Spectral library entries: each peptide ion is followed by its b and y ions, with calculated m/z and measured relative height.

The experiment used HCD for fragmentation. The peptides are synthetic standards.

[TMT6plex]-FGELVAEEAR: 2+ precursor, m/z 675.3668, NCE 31
175.12; 29.0 = y1
246.16; 100.0 = y2
375.20; 25.0 = y3
377.24; 22.0 = b1
434.26; 5.0 = b2
504.24; 1.0 = y4
563.30; 26.0 = b3
575.28; 8.0 = y5
674.35; 11.0 = y6
676.39; 31.0 = b4
775.46; 41.0 = b5
787.43; 21.0 = y7
846.49; 25.0 = b6
916.47; 4.0 = y8
973.49; 33.0 = y9
975.53; 39.0 = b7
1104.58; 62.0 = b8
1175.61; 17.0 = b9

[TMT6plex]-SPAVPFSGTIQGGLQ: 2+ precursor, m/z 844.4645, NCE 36
147.08; 47.0 = y1
260.16; 12.0 = y2
317.20; 15.0 = b1
374.20; 3.0 = y4
485.29; 32.0 = b3
502.26; 3.0 = y5
584.36; 100.0 = b4
681.41; 2.0 = b5
828.48; 13.0 = b6
915.51; 5.0 = b7
972.54; 5.0 = b8
1073.58; 12.0 = b9
1186.67; 5.0 = b10
1314.73; 2.0 = b11
1371.75; 5.0 = b12
1541.85; 2.0 = b14

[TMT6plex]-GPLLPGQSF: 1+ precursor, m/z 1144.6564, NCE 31
287.19; 9.0 = b1
384.24; 3.0 = b2
497.33; 61.0 = b3
535.25; 15.0 = y5
610.41; 100.0 = b4
648.34; 3.0 = y6
707.47; 2.0 = b5
764.49; 6.0 = b6
858.47; 2.0 = y8
892.55; 10.0 = b7
979.58; 5.0 = b8

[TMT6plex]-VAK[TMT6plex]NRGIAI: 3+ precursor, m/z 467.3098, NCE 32
132.10; 72.4 = y1
203.14; 100.0 = y2
329.24; 34.5 = b1
379.27; 37.9 = b3(2+)
400.28; 37.9 = b2
436.29; 51.7 = b4(2+)
500.83; 13.8 = y7(2+)
514.34; 13.8 = b5(2+)
529.35; 13.8 = y5
536.35; 89.7 = y8(2+)
542.85; 10.3 = b6(2+)
599.40; 24.1 = b7(2+)
634.91; 20.7 = b8(2+)
643.39; 6.9 = y6

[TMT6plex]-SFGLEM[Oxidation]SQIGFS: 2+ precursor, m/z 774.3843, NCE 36
253.12; 7.0 = y2
310.14; 1.0 = y3
317.20; 4.0 = b1
423.22; 2.0 = y4
464.27; 7.0 = b2
521.29; 25.0 = b3
634.38; 69.0 = b4
763.42; 100.0 = b5
910.45; 24.0 = b6
997.49; 16.0 = b7
1125.54; 22.0 = b8
1238.63; 2.0 = b9
1295.65; 3.0 = b10

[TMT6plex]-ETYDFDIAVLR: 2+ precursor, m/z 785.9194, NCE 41
175.12; 67.0 = y1
288.20; 11.0 = y2
359.21; 32.0 = b1
387.27; 5.0 = y3
458.31; 12.0 = y4
460.26; 20.0 = b2
571.39; 82.0 = y5
623.32; 10.0 = b3
686.42; 4.0 = y6
738.35; 51.0 = b4
833.49; 39.0 = y7
885.42; 9.0 = b5
948.51; 6.0 = y8
1000.45; 100.0 = b6
1111.58; 6.0 = y9
1113.53; 14.0 = b7
1184.57; 17.0 = b8
1212.63; 11.0 = y10
1283.64; 4.0 = b9